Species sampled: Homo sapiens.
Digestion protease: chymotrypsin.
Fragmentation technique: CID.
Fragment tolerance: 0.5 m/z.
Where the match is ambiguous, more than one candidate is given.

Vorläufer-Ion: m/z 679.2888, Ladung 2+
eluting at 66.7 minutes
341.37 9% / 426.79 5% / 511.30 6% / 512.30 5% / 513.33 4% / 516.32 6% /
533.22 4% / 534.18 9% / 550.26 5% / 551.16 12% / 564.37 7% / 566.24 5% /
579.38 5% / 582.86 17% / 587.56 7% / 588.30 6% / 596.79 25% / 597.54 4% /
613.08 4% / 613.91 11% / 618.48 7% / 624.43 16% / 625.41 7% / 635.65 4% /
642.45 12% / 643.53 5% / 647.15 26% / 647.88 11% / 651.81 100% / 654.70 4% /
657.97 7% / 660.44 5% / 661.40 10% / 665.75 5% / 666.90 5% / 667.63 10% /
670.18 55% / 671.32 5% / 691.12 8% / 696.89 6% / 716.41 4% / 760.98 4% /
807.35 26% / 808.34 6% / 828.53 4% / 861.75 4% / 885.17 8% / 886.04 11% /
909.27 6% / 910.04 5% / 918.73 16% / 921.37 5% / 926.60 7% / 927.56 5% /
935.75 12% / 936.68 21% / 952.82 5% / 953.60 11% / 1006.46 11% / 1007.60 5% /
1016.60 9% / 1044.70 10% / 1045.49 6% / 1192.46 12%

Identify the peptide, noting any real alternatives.
YGDTNPKDDWF
Conf.: confident
Next best: none in contention

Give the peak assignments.
y6 = 807.35; y7 = 921.37; b5 = 551.16; b9 = 1006.46; b10 = 1192.46; b10^2 = 596.79; b5-H2O = 533.22; b5-NH3 = 534.18; parent-H2O^2 = 670.18; y6+i = 808.34; b9+i = 1007.60

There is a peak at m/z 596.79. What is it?
What appears at m/z 596.79 is b10^2, namely the first 10 residues (YGDTNPKDDW), charge 2+.

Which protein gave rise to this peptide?
Sex hormone-binding globulin (SHBG, P04278), residues 86 to 96.

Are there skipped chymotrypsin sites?
Yes; the enzyme missed 2, after Y1 and W10.

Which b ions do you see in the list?
b5, b9 and b10.